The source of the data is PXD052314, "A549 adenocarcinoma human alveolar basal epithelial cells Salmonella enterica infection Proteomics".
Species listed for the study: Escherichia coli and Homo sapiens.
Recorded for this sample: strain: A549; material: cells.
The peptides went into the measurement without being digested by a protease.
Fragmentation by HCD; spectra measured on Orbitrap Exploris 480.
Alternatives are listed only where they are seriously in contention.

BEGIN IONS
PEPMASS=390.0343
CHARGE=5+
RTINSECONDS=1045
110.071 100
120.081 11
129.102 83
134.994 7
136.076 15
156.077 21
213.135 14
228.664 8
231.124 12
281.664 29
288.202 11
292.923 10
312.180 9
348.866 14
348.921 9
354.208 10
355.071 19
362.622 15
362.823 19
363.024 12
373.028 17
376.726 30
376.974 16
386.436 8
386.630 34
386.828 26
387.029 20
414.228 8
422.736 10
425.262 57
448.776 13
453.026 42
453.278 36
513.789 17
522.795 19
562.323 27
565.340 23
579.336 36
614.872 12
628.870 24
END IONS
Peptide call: HRSLGRHISIVKHLRH
Est. probability: 99%
Mods: none
Monoisotopic mass: 1945.1347 Da
Precursor mass error: +0.2 ppm
Share of listed intensity explained: 59%
Bond coverage: 10 of 15
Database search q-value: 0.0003
Organism: Homo sapiens
Neutral mass: 1945.135 Da
Stretches of unproven order: R2-R6, I8-S9
Explained peaks: 110.071 imm. H | 425.262 y3 | 579.336 b10²⁺ | 386.630 parent-NH3⁵⁺ | 281.664 y4²⁺ | 562.323 y4 | 386.828 parent-NH3⁵⁺+i | 628.870 b11²⁺ | 156.077 y1 | 387.029 parent-NH3⁵⁺+2i | 362.823 y15⁵⁺+i | 522.795 b9²⁺ | 513.789 b9-H2O²⁺ | 362.622 y15⁵⁺ | 213.135 y3²⁺ | 348.866 b9³⁺ | 363.024 y15⁵⁺+2i | 422.736 b7²⁺ | 354.208 b6²⁺ | 312.180 y2 | 414.228 b7-NH3²⁺ | 386.436 parent-H2O⁵⁺